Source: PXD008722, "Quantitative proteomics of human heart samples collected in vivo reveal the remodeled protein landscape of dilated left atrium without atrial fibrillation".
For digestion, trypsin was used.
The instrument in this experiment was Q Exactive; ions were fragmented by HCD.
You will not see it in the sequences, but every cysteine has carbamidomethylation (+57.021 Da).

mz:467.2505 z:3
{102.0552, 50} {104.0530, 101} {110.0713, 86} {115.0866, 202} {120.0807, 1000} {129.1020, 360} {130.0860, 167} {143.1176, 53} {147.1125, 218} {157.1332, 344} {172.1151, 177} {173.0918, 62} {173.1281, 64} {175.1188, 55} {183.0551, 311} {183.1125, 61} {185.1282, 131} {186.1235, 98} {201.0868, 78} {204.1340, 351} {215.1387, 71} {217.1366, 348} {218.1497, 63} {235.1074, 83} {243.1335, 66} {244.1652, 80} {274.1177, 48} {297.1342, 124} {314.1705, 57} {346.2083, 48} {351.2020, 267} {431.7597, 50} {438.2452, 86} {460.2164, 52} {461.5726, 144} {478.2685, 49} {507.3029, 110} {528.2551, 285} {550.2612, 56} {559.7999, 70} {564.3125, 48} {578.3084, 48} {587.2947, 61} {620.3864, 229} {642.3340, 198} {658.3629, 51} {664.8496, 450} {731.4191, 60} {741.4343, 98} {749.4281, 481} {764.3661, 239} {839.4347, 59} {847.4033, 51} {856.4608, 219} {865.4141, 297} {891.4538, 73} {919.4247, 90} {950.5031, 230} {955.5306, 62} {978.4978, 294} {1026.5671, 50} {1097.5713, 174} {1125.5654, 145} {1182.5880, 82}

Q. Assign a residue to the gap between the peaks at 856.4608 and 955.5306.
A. They sit 99.0698 apart, and that matches valine (V) (residue mass 99.0684).

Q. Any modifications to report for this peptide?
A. No modification to report.

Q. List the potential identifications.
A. MIEAVDNNLRPK
Match confidence: high

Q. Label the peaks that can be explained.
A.
m/z 129.10: y1-H2O
m/z 217.14: a2
m/z 856.46: y7
m/z 147.11: y1
m/z 130.09: y1-NH3
m/z 461.57: parent-NH3+++
m/z 104.05: imm(M)
m/z 741.43: y6
m/z 244.17: y2
m/z 955.53: y8
m/z 839.43: y7-NH3
m/z 102.06: imm(E)
m/z 1026.57: y9
m/z 478.27: y8++
m/z 578.31: y10++